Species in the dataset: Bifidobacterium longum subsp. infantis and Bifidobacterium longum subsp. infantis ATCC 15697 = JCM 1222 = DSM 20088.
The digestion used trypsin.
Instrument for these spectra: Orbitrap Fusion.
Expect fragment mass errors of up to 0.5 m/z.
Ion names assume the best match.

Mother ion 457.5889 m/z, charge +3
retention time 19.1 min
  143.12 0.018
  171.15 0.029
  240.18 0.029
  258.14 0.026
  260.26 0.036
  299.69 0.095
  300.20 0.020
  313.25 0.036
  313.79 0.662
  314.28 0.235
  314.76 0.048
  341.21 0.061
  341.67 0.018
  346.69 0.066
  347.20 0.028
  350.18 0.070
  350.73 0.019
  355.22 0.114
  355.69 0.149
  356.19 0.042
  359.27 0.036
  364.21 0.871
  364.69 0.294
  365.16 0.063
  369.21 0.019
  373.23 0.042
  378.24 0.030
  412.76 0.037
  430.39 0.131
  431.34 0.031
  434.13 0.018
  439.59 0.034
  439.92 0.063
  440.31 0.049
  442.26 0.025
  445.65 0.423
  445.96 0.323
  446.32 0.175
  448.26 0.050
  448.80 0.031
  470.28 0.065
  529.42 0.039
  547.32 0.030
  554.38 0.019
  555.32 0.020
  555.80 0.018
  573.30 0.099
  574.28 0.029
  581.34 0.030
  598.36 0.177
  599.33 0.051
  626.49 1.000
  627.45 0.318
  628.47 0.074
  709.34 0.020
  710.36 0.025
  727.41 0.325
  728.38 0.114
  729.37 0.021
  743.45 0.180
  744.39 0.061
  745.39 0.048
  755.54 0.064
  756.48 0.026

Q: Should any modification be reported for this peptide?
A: The answer is no.

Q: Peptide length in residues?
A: The peptide is 12 residues long.

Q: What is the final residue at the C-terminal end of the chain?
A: Lysine, symbol K.

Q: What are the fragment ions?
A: 260.26 (y2+ +LK) | 430.39 (y4+ +AV) | 529.42 (y5+ +V) | 626.49 (y6+ +P) | 313.79 (y6++) | 755.54 (y7+ +E) | 378.24 (y7++) | 258.14 (b2+ +EK) | 373.23 (b6++) | 240.18 (b2-H2O+) | 470.28 (b4-H2O+) | 598.36 (b5-H2O+) | 727.41 (b6-H2O+) | 364.21 (b6-H2O++) | 431.34 (y4+ iso1) | 627.45 (y6+ iso1) | 728.38 (b6-H2O+ iso1) | 756.48 (y7+ iso1)

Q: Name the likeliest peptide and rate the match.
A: EKTEQEPVAVLK (99%)

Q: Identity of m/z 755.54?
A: m/z 755.54: y7+, the last 7 residues (EPVAVLK), charge 1+.

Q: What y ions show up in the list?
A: y2, y4, y5, y6 and y7.